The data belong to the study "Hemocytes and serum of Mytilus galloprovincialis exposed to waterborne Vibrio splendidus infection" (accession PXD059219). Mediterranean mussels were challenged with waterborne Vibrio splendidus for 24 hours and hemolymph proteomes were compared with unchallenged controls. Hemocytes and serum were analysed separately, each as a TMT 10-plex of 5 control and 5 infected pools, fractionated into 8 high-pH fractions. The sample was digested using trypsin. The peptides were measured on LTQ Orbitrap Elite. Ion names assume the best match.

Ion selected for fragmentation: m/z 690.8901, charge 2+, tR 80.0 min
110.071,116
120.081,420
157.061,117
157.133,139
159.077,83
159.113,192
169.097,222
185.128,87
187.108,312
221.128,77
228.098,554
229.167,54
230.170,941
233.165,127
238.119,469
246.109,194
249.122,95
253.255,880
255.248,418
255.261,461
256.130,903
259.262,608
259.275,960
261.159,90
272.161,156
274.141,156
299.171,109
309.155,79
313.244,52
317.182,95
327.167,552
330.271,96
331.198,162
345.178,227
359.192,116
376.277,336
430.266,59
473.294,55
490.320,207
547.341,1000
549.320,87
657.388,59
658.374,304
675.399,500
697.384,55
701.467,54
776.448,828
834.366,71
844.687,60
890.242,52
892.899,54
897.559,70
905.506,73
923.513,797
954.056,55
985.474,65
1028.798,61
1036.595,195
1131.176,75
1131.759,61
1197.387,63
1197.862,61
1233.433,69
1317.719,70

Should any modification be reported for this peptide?
Yes, specifically a TMT 6/10/11-plex tag on K11.

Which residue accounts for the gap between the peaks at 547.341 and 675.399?
Gap of 128.058 observed, consistent with residue mass 128.059 for glutamine (Q).

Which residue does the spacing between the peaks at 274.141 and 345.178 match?
Gap of 71.037 observed, consistent with residue mass 71.037 for alanine (A).

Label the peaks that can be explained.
{"y1": 376.277, "y2": 490.320, "y3": 547.341, "y4": 675.399, "y5": 776.448, "y6": 923.513, "y7": 1036.595, "b2": 187.108, "b3": 274.141, "b4": 345.178, "y2-NH3": 473.294, "y4-H2O": 657.388, "y4-NH3": 658.374, "y6-H2O": 905.506, "b2-H2O": 169.097, "b3-H2O": 256.130, "b4-H2O": 327.167, "a2": 159.113, "a4": 317.182, "internal AI-CO": 157.133, "internal SA": 159.077, "internal AI": 185.128, "internal FT-CO": 221.128, "internal SSA-H2O": 228.098, "internal IF-CO": 233.165, "internal SSA": 246.109, "internal FT": 249.122, "internal IF": 261.159, "internal SAI": 272.161, "internal SSAI": 359.192, "F immonium": 120.081, "intact tag": 230.170}

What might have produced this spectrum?
VSSAIFTQGNK(+229.16) (confident, 99%)

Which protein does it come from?
Laminin, gamma 1 (MGAL_10B079776, A0A8B6GPC6), residues 626 to 636.

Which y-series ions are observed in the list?
y1, y2, y3, y4, y5, y6 and y7.

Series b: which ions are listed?
b2, b3 and b4.

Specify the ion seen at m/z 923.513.
The peak at m/z 923.513 is assigned to y6, which represents the last 6 residues (FTQGNK), charge 1+.